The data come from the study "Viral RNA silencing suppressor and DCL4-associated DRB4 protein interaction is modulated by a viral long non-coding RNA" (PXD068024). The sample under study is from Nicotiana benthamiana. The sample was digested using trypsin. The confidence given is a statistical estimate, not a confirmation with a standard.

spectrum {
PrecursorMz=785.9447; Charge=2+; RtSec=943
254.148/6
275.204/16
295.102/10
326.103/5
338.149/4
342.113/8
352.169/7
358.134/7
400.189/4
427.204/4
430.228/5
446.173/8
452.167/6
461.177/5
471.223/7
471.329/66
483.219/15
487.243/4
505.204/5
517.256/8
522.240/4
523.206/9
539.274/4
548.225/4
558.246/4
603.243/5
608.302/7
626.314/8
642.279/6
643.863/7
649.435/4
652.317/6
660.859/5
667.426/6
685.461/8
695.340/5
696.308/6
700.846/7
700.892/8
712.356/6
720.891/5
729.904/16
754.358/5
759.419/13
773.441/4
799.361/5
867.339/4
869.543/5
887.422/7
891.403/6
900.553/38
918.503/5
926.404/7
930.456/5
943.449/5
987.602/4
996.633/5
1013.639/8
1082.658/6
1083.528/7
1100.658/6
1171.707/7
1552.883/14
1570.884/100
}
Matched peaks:
| m/z | ion |
|---|---|
| 275.204 | y2 |
| 471.329 | y4 |
| 685.461 | y6 |
| 900.553 | y8 |
| 1013.639 | y9 |
| 1100.658 | y10 |
| 1171.707 | y11 |
| 643.863 | y12 2+ |
| 700.892 | y13 2+ |
| 400.189 | b4 |
| 471.223 | b5 |
| 558.246 | b6 |
| 1082.658 | y10-H2O |
| 720.891 | y14-NH3 2+ |
| 1083.528 | b11-NH3 |
| 1570.884 | p |
| 358.134 | int GNDA |
| 430.228 | int ISQT |
Putative peptide: LGNDASISQTIPVKK
ID confidence: confident, 99%
Mods: none | Molecular formula: C68H119N19O23 | Calculated monoisotopic mass: 1569.8726 Da | Error: +1.4 ppm | Intensity explained: 51% | Bond coverage: 9 of 14 | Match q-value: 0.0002 | Measured neutral mass: 1569.875 Da | Residues the ladder does not order: L1-G2, S8-Q9, T10-I11, P12-V13